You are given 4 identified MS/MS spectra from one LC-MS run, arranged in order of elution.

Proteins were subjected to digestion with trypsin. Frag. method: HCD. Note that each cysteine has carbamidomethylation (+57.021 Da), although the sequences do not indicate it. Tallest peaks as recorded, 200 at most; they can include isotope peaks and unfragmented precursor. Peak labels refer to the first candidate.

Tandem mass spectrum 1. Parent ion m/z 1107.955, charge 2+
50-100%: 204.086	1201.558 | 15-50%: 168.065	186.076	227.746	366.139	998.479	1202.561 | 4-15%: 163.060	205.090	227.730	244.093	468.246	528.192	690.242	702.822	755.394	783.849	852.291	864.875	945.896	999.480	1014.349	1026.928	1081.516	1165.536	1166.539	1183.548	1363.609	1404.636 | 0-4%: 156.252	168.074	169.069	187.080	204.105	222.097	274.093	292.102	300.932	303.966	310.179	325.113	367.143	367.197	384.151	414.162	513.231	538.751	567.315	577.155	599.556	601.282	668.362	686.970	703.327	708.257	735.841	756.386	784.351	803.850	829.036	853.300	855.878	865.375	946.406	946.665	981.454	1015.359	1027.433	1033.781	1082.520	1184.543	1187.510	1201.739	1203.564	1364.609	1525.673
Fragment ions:
- 310.179: y2 +YK
- 367.197: y3 +G
- 468.246: y4 +T
- 567.315: y5 +V
- 668.362: y6 +T
- 755.394: y7 +S
- 244.093: b2 +NE
- 414.162: b4-H2O
- 513.231: b5-H2O
- 168.065: HexNAc-2H2O oxonium
- 186.076: HexNAc-H2O oxonium
- 204.086: HexNAc oxonium
- 366.139: HexHexNAc oxonium
- 528.192: Hex2HexNAc oxonium
- 601.282: Y1++
- 702.822: Y2++
- 783.849: Y3++
- 864.875: Y4++
- 945.896: Y5++
- 998.479: Y0
- 1201.558: Y1
- 1404.636: Y2
- 169.069: HexNAc-2H2O oxonium M+1
- 187.080: HexNAc-H2O oxonium M+1
- 205.090: HexNAc oxonium M+1
- 367.143: HexHexNAc oxonium M+1
- 703.327: Y2++ M+1
- 784.351: Y3++ M+1
- 865.375: Y4++ M+1
- 946.406: Y5++ M+1
- 999.480: Y0 M+1
- 1202.561: Y1 M+1
- 1203.564: Y1 M+2
Proposed sequence: NESTVTGYK with an N-glycan of about 1216 Da, composition not settled
Reliability: 0.90

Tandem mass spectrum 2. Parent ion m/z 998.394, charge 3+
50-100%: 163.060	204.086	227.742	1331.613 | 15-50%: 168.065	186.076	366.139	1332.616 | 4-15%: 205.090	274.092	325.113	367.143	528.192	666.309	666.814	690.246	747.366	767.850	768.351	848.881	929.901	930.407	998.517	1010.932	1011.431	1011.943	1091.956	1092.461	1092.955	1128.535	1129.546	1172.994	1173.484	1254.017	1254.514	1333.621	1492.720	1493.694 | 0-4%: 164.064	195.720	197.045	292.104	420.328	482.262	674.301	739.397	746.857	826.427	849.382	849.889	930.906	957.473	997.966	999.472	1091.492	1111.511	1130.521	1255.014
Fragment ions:
- 482.262: y4
- 739.397: y7 +SLG
- 826.427: y8 +S
- 957.473: y9 +M
- 168.065: HexNAc-2H2O oxonium
- 186.076: HexNAc-H2O oxonium
- 204.086: HexNAc oxonium
- 366.139: HexHexNAc oxonium
- 528.192: Hex2HexNAc oxonium
- 666.309: Y1++
- 674.301: Y5+++
- 767.850: Y2++
- 848.881: Y3++
- 929.901: Y4++
- 1010.932: Y5++
- 1128.535: Y0
- 1331.613: Y1
- 205.090: HexNAc oxonium M+1
- 367.143: HexHexNAc oxonium M+1
- 666.814: Y1++ M+1
- 768.351: Y2++ M+1
- 849.382: Y3++ M+1
- 849.889: Y3++ M+2
- 930.407: Y4++ M+1
- 930.906: Y4++ M+2
- 1011.431: Y5++ M+1
- 1129.546: Y0 M+1
- 1332.616: Y1 M+1
- 1333.621: Y1 M+2
Proposed sequence: GNMSSLGFTSK, glycosylated (about 1865 Da of glycan, composition uncertain)
Reliability: 0.90

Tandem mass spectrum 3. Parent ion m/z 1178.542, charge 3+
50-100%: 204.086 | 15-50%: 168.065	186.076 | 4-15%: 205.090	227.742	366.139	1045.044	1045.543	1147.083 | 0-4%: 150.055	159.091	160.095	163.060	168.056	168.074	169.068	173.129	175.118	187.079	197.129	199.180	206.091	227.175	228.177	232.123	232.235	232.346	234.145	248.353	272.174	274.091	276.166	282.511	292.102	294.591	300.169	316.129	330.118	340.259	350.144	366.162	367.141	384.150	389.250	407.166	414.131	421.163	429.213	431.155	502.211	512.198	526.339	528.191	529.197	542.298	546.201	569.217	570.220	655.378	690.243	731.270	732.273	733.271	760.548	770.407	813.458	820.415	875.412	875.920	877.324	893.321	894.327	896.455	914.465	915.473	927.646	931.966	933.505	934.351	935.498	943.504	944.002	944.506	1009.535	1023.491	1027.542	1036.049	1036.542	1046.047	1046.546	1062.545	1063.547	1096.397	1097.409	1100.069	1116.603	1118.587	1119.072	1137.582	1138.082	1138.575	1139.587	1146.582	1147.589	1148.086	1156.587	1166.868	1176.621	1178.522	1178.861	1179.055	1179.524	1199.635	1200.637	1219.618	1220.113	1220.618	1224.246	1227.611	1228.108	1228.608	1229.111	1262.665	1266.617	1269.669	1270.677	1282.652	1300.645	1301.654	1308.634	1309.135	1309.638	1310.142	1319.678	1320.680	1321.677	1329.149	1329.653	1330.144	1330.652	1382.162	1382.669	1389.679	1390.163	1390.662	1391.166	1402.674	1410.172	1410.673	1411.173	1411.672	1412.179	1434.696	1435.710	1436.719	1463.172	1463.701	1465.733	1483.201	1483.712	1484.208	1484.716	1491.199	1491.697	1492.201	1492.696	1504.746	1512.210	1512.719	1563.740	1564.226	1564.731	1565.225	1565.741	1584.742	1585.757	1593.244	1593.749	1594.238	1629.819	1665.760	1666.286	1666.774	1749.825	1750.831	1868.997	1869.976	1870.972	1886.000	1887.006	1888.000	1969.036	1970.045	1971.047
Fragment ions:
- 175.118: y1 +R
- 276.166: y2 +T
- 227.175: b2 +IL
- 340.259: b3 +I
- 199.180: a2
- 168.065: HexNAc-2H2O oxonium
- 186.076: HexNAc-H2O oxonium
- 204.086: HexNAc oxonium
- 366.139: HexHexNAc oxonium
- 528.191: Hex2HexNAc oxonium
- 1045.044: Y1++
- 1146.582: Y2++
- 1227.611: Y3++
- 1886.000: Y0
- 272.174: internal IW-CO
- 300.169: internal IW
- 316.129: internal WE
- 429.213: internal IWE
- 431.155: internal WED
- 542.298: internal LIWE
- 159.091: immonium W
- 160.095: immonium W M+1
- 169.068: HexNAc-2H2O oxonium M+1
- 187.079: HexNAc-H2O oxonium M+1
- 205.090: HexNAc oxonium M+1
- 206.091: HexNAc oxonium M+2
- 228.177: b2 M+1
- 367.141: HexHexNAc oxonium M+1
- 529.197: Hex2HexNAc oxonium M+1
- 1045.543: Y1++ M+1
- 1046.047: Y1++ M+2
- 1046.546: Y1++ M+3
- 1147.083: Y2++ M+1
- 1147.589: Y2++ M+2
- 1148.086: Y2++ M+3
- 1228.108: Y3++ M+1
- 1228.608: Y3++ M+2
- 1229.111: Y3++ M+3
- 1887.006: Y0 M+1
- 1888.000: Y0 M+2
Proposed sequence: ILIWEDGSLEINNITR plus an N-glycan near 1648 Da; its composition is open
Reliability: 0.90

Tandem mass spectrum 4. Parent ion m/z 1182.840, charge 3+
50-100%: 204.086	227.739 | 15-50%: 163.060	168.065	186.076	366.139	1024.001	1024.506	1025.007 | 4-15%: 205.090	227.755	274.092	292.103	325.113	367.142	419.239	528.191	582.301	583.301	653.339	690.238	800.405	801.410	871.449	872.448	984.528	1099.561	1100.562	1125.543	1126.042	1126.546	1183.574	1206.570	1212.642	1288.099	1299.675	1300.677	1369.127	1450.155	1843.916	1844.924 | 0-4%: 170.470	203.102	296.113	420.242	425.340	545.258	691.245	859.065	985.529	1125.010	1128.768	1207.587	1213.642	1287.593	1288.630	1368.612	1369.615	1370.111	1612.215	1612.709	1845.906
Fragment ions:
- 419.239: y3 +PFR
- 582.301: y4 +Y
- 653.339: y5 +A
- 800.405: y6 +F
- 871.449: y7 +A
- 984.528: y8 +I
- 1099.561: y9 +D
- 1212.642: y10 +I
- 1299.675: y11 +S
- 545.258: b5
- 203.102: a2
- 168.065: HexNAc-2H2O oxonium
- 186.076: HexNAc-H2O oxonium
- 204.086: HexNAc oxonium
- 366.139: HexHexNAc oxonium
- 528.191: Hex2HexNAc oxonium
- 1024.001: Y1++
- 1125.543: Y2++
- 1206.570: Y3++
- 1287.593: Y4++
- 1368.612: Y5++
- 1843.916: Y0
- 205.090: HexNAc oxonium M+1
- 367.142: HexHexNAc oxonium M+1
- 420.242: y3 M+1
- 583.301: y4 M+1
- 801.410: y6 M+1
- 872.448: y7 M+1
- 985.529: y8 M+1
- 1024.506: Y1++ M+1
- 1025.007: Y1++ M+2
- 1100.562: y9 M+1
- 1126.042: Y2++ M+1
- 1126.546: Y2++ M+2
- 1213.642: y10 M+1
- 1288.099: Y4++ M+1
- 1300.677: y11 M+1
- 1844.924: Y0 M+1
Proposed sequence: TESNLSIDIAFAYPFR carrying about 1703 Da of N-glycan of unsettled composition
Reliability: 0.90